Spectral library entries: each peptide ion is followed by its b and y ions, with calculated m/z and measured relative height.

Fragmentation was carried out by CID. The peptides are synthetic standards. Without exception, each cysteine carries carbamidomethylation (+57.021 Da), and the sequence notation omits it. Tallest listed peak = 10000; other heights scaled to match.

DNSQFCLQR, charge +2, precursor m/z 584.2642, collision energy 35
1. (175.119, 851) <y(1)>
2. (230.077, 2056) <b(2)>
3. (288.650, 16) <y(4) 2+>
4. (303.178, 2539) <y(2)>
5. (317.109, 883) <b(3)>
6. (362.184, 68) <y(5) 2+>
7. (416.262, 2732) <y(3)>
8. (426.213, 375) <y(6) 2+>
9. (445.168, 1227) <b(4)>
10. (469.729, 3257) <y(7) 2+>
11. (526.751, 628) <y(8) 2+>
12. (576.292, 9219) <y(4)>
13. (592.236, 1215) <b(5)>
14. (723.361, 10000) <y(5)>
15. (752.267, 837) <b(6)>
16. (851.419, 2549) <y(6)>
17. (865.351, 875) <b(7)>
18. (938.451, 3618) <y(7)>
19. (993.409, 1316) <b(8)>
20. (1052.494, 6) <y(8)>

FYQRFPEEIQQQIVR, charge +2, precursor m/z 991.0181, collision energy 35
1. (311.139, 119) <b(2)>
2. (387.271, 245) <y(3)>
3. (439.198, 179) <b(3)>
4. (515.330, 396) <y(4)>
5. (549.256, 76) <b(8) 2+>
6. (595.299, 2361) <b(4)>
7. (605.798, 244) <b(9) 2+>
8. (620.338, 130) <y(10) 2+>
9. (643.389, 486) <y(5)>
10. (669.828, 178) <b(10) 2+>
11. (693.872, 106) <y(11) 2+>
12. (733.857, 322) <b(11) 2+>
13. (742.367, 1410) <b(5)>
14. (771.447, 1675) <y(6)>
15. (797.886, 566) <b(12) 2+>
16. (835.952, 552) <y(13) 2+>
17. (839.420, 95) <b(6)>
18. (854.428, 277) <b(13) 2+>
19. (884.531, 3804) <y(7)>
20. (903.962, 20) <b(14) 2+>
21. (917.484, 385) <y(14) 2+>
22. (968.462, 3188) <b(7)>
23. (1013.574, 3206) <y(8)>
24. (1097.505, 3550) <b(8)>
25. (1142.616, 666) <y(9)>
26. (1210.589, 1721) <b(9)>
27. (1239.669, 10000) <y(10)>
28. (1338.648, 1737) <b(10)>
29. (1386.738, 5063) <y(11)>
30. (1466.706, 939) <b(11)>
31. (1542.839, 84) <y(12)>
32. (1594.765, 622) <b(12)>
33. (1707.849, 662) <b(13)>
34. (1806.917, 1787) <b(14)>

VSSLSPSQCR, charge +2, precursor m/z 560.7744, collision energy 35
1. (175.119, 58) <y(1)>
2. (187.108, 260) <b(2)>
3. (274.140, 265) <b(3)>
4. (324.150, 419) <y(5) 2+>
5. (335.150, 427) <y(2)>
6. (367.666, 596) <y(6) 2+>
7. (387.224, 654) <b(4)>
8. (424.208, 205) <y(7) 2+>
9. (463.208, 163) <y(3)>
10. (467.724, 1841) <y(8) 2+>
11. (474.256, 1349) <b(5)>
12. (511.240, 787) <y(9) 2+>
13. (550.240, 312) <y(4)>
14. (571.309, 59) <b(6)>
15. (647.293, 10000) <y(5)>
16. (658.341, 61) <b(7)>
17. (734.325, 6733) <y(6)>
18. (786.399, 201) <b(8)>
19. (847.409, 661) <y(7)>
20. (934.441, 1069) <y(8)>
21. (946.430, 104) <b(9)>
22. (1021.473, 162) <y(9)>

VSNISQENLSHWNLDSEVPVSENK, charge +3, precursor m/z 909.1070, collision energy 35
1. (261.156, 68) <y(2)>
2. (288.653, 19) <y(5) 2+>
3. (301.151, 271) <b(3)>
4. (337.179, 119) <y(6) 2+>
5. (386.714, 35) <y(7) 2+>
6. (390.198, 132) <y(3)>
7. (414.235, 506) <b(4)>
8. (451.235, 75) <y(8) 2+>
9. (477.230, 927) <y(4)>
10. (501.267, 56) <b(5)>
11. (552.264, 18) <y(10) 2+>
12. (576.299, 157) <y(5)>
13. (605.297, 53) <b(11) 2+>
14. (629.325, 373) <b(6)>
15. (673.352, 10000) <y(6)>
16. (755.358, 1116) <b(13) 2+>
17. (758.868, 521) <y(13) 2+>
18. (772.420, 2957) <y(7)>
19. (811.900, 2571) <b(14) 2+>
20. (827.397, 547) <y(14) 2+>
21. (869.413, 2654) <b(15) 2+>
22. (870.913, 1287) <y(15) 2+>
23. (872.411, 325) <b(8)>
24. (901.463, 541) <y(8)>
25. (927.455, 478) <y(16) 2+>
26. (977.451, 3552) <b(17) 2+>
27. (984.477, 842) <y(17) 2+>
28. (985.495, 737) <b(9)>
29. (988.495, 1726) <y(9)>
30. (1026.985, 8203) <b(18) 2+>
31. (1048.998, 1245) <y(18) 2+>
32. (1072.527, 200) <b(10)>
33. (1103.521, 2671) <y(10)>
34. (1113.027, 1364) <y(19) 2+>
35. (1125.045, 1719) <b(20) 2+>
36. (1156.543, 8735) <y(20) 2+>
37. (1168.561, 123) <b(21) 2+>
38. (1209.586, 393) <b(11)>
39. (1213.085, 1006) <y(21) 2+>
40. (1216.606, 1120) <y(11)>
41. (1233.083, 221) <b(22) 2+>
42. (1270.107, 1226) <y(22) 2+>
43. (1290.104, 41) <b(23) 2+>
44. (1313.623, 260) <y(23) 2+>
45. (1330.649, 420) <y(12)>
46. (1395.665, 67) <b(12)>
47. (1509.708, 150) <b(13)>
48. (1516.728, 162) <y(13)>
49. (1622.792, 120) <b(14)>
50. (1653.787, 71) <y(14)>
51. (1737.819, 81) <b(15)>
52. (1740.819, 21) <y(15)>

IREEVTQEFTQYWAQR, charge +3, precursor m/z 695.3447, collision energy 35
1. (270.192, 53) <b(2)>
2. (280.651, 74) <y(4) 2+>
3. (303.178, 2378) <y(2)>
4. (314.177, 56) <b(5) 2+>
5. (362.182, 347) <y(5) 2+>
6. (364.701, 177) <b(6) 2+>
7. (374.215, 5605) <y(3)>
8. (399.235, 103) <b(3)>
9. (426.212, 358) <y(6) 2+>
10. (428.730, 310) <b(7) 2+>
11. (476.735, 685) <y(7) 2+>
12. (493.251, 1344) <b(8) 2+>
13. (528.278, 168) <b(4)>
14. (550.270, 1010) <y(8) 2+>
15. (560.294, 6924) <y(4)>
16. (566.785, 1880) <b(9) 2+>
17. (614.791, 297) <y(9) 2+>
18. (617.309, 4441) <b(10) 2+>
19. (627.346, 1532) <b(5)>
20. (681.338, 3984) <b(11) 2+>
21. (723.357, 6094) <y(5)>
22. (728.394, 635) <b(6)>
23. (729.344, 896) <y(11) 2+>
24. (762.870, 8691) <b(12) 2+>
25. (778.878, 107) <y(12) 2+>
26. (843.400, 493) <y(13) 2+>
27. (851.416, 2795) <y(6)>
28. (855.910, 10000) <b(13) 2+>
29. (856.452, 10000) <b(7)>
30. (891.428, 6069) <b(14) 2+>
31. (907.921, 61) <y(14) 2+>
32. (952.464, 2673) <y(7)>
33. (955.458, 6187) <b(15) 2+>
34. (985.495, 1787) <b(8)>
35. (1099.532, 652) <y(8)>
36. (1132.563, 920) <b(9)>
37. (1228.575, 365) <y(9)>
38. (1233.611, 345) <b(10)>
39. (1356.633, 32) <y(10)>
40. (1361.670, 259) <b(11)>
41. (1524.733, 89) <b(12)>

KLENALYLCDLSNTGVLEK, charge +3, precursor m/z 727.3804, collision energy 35
1. (242.186, 76) <b(2)>
2. (243.140, 110) <b(4) 2+>
3. (244.658, 10) <y(4) 2+>
4. (273.168, 7) <y(5) 2+>
5. (276.155, 1346) <y(2)>
6. (323.692, 6) <y(6) 2+>
7. (335.200, 58) <b(6) 2+>
8. (371.229, 307) <b(3)>
9. (380.714, 13) <y(7) 2+>
10. (389.239, 5103) <y(3)>
11. (416.732, 391) <b(7) 2+>
12. (424.230, 51) <y(8) 2+>
13. (473.274, 594) <b(8) 2+>
14. (480.772, 496) <y(9) 2+>
15. (485.272, 123) <b(4)>
16. (488.308, 1166) <y(4)>
17. (538.285, 469) <y(10) 2+>
18. (545.329, 3879) <y(5)>
19. (553.289, 1379) <b(9) 2+>
20. (556.309, 599) <b(5)>
21. (610.803, 3726) <b(10) 2+>
22. (618.300, 2106) <y(11) 2+>
23. (646.377, 2500) <y(6)>
24. (667.345, 4009) <b(11) 2+>
25. (669.393, 3193) <b(6)>
26. (674.842, 1787) <y(12) 2+>
27. (710.861, 4365) <b(12) 2+>
28. (756.374, 1382) <y(13) 2+>
29. (760.420, 3408) <y(7)>
30. (767.882, 1473) <b(13) 2+>
31. (812.916, 308) <y(14) 2+>
32. (818.406, 4033) <b(14) 2+>
33. (832.456, 3401) <b(7)>
34. (846.917, 691) <b(15) 2+>
35. (847.452, 8462) <y(8)>
36. (848.435, 2849) <y(15) 2+>
37. (896.451, 10000) <b(16) 2+>
38. (905.456, 154) <y(16) 2+>
39. (945.540, 2913) <b(8)>
40. (952.993, 4861) <b(17) 2+>
41. (960.536, 1053) <y(9)>
42. (969.977, 185) <y(17) 2+>
43. (1017.514, 9062) <b(18) 2+>
44. (1075.563, 1705) <y(10)>
45. (1105.571, 855) <b(9)>
46. (1220.598, 1056) <b(10)>
47. (1235.594, 626) <y(11)>
48. (1333.682, 240) <b(11)>
49. (1348.678, 117) <y(12)>
50. (1420.714, 79) <b(12)>
51. (1511.741, 17) <y(13)>
52. (1534.757, 27) <b(13)>

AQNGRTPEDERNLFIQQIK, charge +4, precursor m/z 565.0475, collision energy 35
1. (200.103, 4858) <b(2)>
2. (260.197, 105) <y(2)>
3. (264.138, 80) <b(5) 2+>
4. (314.146, 1021) <b(3)>
5. (314.662, 1021) <b(6) 2+>
6. (315.203, 649) <y(5) 2+>
7. (363.188, 89) <b(7) 2+>
8. (371.167, 454) <b(4)>
9. (387.236, 217) <y(9) 3+>
10. (388.255, 332) <y(3)>
11. (388.737, 332) <y(6) 2+>
12. (427.709, 329) <b(8) 2+>
13. (430.251, 91) <y(10) 3+>
14. (445.279, 172) <y(7) 2+>
15. (494.575, 1141) <b(13) 3+>
16. (502.300, 243) <y(8) 2+>
17. (511.607, 323) <y(12) 3+>
18. (516.314, 1591) <y(4)>
19. (543.958, 3748) <y(13) 3+>
20. (577.641, 124) <y(14) 3+>
21. (580.351, 434) <y(9) 2+>
22. (581.292, 357) <b(15) 3+>
23. (623.978, 314) <b(16) 3+>
24. (627.795, 178) <b(11) 2+>
25. (628.316, 1054) <b(6)>
26. (629.398, 3398) <y(5)>
27. (629.674, 3398) <y(15) 3+>
28. (644.872, 10000) <y(10) 2+>
29. (666.664, 323) <b(17) 3+>
30. (684.816, 503) <b(12) 2+>
31. (702.386, 2040) <y(11) 2+>
32. (704.359, 70) <b(18) 3+>
33. (725.369, 588) <b(7)>
34. (729.382, 1873) <y(18) 3+>
35. (741.358, 4331) <b(13) 2+>
36. (766.907, 814) <y(12) 2+>
37. (776.466, 594) <y(6)>
38. (814.892, 3113) <b(14) 2+>
39. (815.433, 3113) <y(13) 2+>
40. (854.411, 222) <b(8)>
41. (865.957, 665) <y(14) 2+>
42. (871.434, 512) <b(15) 2+>
43. (889.551, 49) <y(7)>
44. (935.464, 48) <b(16) 2+>
45. (972.518, 12) <y(16) 2+>
46. (1029.540, 20) <y(17) 2+>
47. (1093.569, 10) <y(18) 2+>

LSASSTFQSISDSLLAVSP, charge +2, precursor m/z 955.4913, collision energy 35
1. (373.208, 154) <y(4)>
2. (446.225, 234) <b(5)>
3. (547.272, 468) <b(6)>
4. (599.376, 843) <y(6)>
5. (686.408, 1596) <y(7)>
6. (694.341, 908) <b(7)>
7. (822.399, 1065) <b(8)>
8. (888.467, 10000) <y(9)>
9. (909.431, 3879) <b(9)>
10. (1022.515, 1926) <b(10)>
11. (1088.583, 262) <y(11)>
12. (1109.547, 1197) <b(11)>
13. (1311.606, 962) <b(13)>
14. (1363.710, 369) <y(13)>
15. (1424.690, 308) <b(14)>
16. (1464.758, 197) <y(14)>
17. (1537.774, 1083) <b(15)>
18. (1608.812, 714) <b(16)>
19. (1638.822, 165) <y(16)>
20. (1707.880, 2008) <b(17)>

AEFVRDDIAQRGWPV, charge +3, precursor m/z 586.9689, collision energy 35
1. (201.087, 447) <b(2)>
2. (215.139, 10000) <y(2)>
3. (302.166, 54) <b(5) 2+>
4. (348.155, 196) <b(3)>
5. (371.703, 305) <y(6) 2+>
6. (401.218, 787) <y(3)>
7. (407.222, 596) <y(7) 2+>
8. (417.193, 269) <b(7) 2+>
9. (447.224, 132) <b(4)>
10. (458.240, 394) <y(4)>
11. (463.764, 253) <y(8) 2+>
12. (473.735, 1597) <b(8) 2+>
13. (509.254, 1003) <b(9) 2+>
14. (521.277, 157) <y(9) 2+>
15. (573.283, 554) <b(10) 2+>
16. (603.325, 114) <b(5)>
17. (614.341, 392) <y(5)>
18. (651.333, 2991) <b(11) 2+>
19. (656.841, 436) <y(11) 2+>
20. (679.844, 1326) <b(12) 2+>
21. (706.376, 693) <y(12) 2+>
22. (718.352, 162) <b(6)>
23. (742.399, 1422) <y(6)>
24. (772.884, 842) <b(13) 2+>
25. (779.910, 4055) <y(13) 2+>
26. (813.437, 1539) <y(7)>
27. (821.410, 817) <b(14) 2+>
28. (833.379, 439) <b(7)>
29. (844.431, 142) <y(14) 2+>
30. (926.521, 80) <y(8)>
31. (946.463, 648) <b(8)>
32. (1017.500, 134) <b(9)>
33. (1041.548, 14) <y(9)>
34. (1156.575, 6) <y(10)>